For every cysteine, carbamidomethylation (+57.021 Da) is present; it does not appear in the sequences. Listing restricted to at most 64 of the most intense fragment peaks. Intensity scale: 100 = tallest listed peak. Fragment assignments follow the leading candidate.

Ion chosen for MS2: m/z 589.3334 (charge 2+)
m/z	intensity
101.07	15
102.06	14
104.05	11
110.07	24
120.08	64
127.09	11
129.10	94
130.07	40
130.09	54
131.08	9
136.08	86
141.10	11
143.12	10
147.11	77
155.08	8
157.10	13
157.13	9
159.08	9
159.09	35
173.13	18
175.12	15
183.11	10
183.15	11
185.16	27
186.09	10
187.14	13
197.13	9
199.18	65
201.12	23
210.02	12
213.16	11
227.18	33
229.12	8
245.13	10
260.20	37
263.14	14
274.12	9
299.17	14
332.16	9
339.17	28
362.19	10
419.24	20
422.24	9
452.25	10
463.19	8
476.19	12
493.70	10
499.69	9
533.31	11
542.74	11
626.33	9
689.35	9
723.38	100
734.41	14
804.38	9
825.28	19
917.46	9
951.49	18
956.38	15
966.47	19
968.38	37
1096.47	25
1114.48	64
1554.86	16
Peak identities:
Imm-F	120.08
y1-H2O	129.10
y1-NH3	130.09
y1	147.11
a2	199.18
y2-NH3	201.12
b2	227.18
y7^2	362.19
y4	422.24
y6	626.33
y7	723.38
y9	951.49
Proposed sequence: LLLDPGFGFAK (98%)
Chemical formula: C58H88N12O14 | Theoretical neutral mass: 1176.6543 Da | Error: -1.7 ppm | Matched intensity: 38% | Bonds covered: 5 of 10 | Precursor neutral mass: 1176.652 Da | Order taken from the database: L3-D4, G6-F7, G8-A10

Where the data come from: Protease used: trypsin. The software merged each recognised isotope cluster into one peak at charge 1.